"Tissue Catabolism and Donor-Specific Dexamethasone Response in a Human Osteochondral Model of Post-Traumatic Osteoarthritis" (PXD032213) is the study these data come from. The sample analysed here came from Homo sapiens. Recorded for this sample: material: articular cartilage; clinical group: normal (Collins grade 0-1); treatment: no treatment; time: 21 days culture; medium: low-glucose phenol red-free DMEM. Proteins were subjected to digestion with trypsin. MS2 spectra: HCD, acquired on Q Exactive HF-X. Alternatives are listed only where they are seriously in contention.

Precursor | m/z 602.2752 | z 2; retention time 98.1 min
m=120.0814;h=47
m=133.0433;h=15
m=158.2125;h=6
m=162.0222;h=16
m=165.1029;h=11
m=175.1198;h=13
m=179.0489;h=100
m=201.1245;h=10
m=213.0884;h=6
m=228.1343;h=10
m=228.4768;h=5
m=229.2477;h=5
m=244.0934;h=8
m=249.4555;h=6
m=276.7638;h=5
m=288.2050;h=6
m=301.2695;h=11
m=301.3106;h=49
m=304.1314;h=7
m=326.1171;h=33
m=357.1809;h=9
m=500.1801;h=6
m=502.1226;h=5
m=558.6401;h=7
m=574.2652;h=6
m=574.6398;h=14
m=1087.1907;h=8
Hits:
1. INEFSISSFC[Carbamidomethyl] (99%)
Elemental formula: C53H78N12O18S
Monoisotopic mass: 1202.5278 Da
Precursor mass error: +6.7 ppm
Bonds covered: 5 of 9
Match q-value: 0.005
From protein: Fibromodulin (FMOD, Q06828)
Residues: 325-334
Organism: Homo sapiens
Precursor neutral mass: 1202.536 Da
Cleavage: one end was not made by the enzyme
Fragment assignments:
179.05: y1
120.08: imm(F)
326.12: y2
133.04: imm(C(cam))
228.13: b2
201.12: internal SI
357.18: b3
244.09: internal NE
500.18: y4